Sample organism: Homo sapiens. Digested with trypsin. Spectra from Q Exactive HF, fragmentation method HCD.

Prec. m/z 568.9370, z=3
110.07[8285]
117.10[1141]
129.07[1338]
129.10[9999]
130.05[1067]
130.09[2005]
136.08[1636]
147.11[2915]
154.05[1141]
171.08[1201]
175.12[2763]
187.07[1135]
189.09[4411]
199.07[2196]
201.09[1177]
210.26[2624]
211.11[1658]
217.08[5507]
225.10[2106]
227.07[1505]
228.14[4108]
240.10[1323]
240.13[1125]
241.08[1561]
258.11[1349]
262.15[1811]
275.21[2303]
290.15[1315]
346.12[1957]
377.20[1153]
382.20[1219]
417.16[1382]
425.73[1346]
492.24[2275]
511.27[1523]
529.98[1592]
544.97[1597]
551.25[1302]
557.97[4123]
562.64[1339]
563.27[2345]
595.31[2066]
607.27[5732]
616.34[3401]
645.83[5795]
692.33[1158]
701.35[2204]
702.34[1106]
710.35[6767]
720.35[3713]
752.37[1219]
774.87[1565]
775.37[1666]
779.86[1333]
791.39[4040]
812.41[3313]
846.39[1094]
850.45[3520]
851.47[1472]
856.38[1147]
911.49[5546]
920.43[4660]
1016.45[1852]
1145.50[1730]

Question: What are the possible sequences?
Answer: [Acetyl]-NEETLREEEEEKK - strong, 85%

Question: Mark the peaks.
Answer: 129.10 -> y1-H2O, 710.35 -> y11²⁺, 645.83 -> y10²⁺, 920.43 -> y7, 791.39 -> y6, 147.11 -> y1, 275.21 -> y2, 701.35 -> y11-H2O²⁺, 595.31 -> y9²⁺, 130.09 -> y1-NH3, 775.37 -> y12²⁺+i, 774.87 -> y12²⁺, 258.11 -> a2, 129.07 -> a1, 779.86 -> b12²⁺

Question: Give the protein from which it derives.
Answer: Small ribosomal subunit protein mS25 (MRPS25, P82663), residues 109 to 121.

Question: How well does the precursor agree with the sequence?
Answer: The expected m/z is 568.9356, making the error +2.5 ppm.

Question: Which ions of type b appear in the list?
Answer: b12.